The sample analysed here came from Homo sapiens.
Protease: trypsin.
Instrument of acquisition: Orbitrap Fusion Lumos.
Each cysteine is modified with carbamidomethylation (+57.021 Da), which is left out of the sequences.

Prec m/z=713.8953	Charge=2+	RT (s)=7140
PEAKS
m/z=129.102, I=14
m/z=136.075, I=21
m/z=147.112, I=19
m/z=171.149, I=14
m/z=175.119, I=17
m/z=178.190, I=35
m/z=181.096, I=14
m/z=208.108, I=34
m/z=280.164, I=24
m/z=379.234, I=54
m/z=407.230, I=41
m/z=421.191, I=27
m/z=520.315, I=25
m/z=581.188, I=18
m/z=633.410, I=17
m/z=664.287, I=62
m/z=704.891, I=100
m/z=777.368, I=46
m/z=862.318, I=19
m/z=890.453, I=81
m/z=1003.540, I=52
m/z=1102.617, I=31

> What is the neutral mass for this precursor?
With 1.00728 as the proton mass, (m/z − 1.00728) × 2 = 1425.776 Da.

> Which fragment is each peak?
y1 147.112; y4 421.191; y6 664.287; y7 777.368; y8 890.453; y9 1003.540; y10 1102.617; y1-H2O 129.102; b2-H2O 208.108; b4-NH3 407.230; b5-NH3 520.315; precursor-H2O 2+ 704.891

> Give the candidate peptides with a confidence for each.
* QPVVILLGWGGCK (prob. 0.99)

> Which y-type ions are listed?
y1, y4, y6, y7, y8, y9 and y10.

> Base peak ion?
That's precursor-H2O 2+ at m/z 704.891, in other words the whole peptide after loss of water.

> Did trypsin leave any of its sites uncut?
Zero missed sites.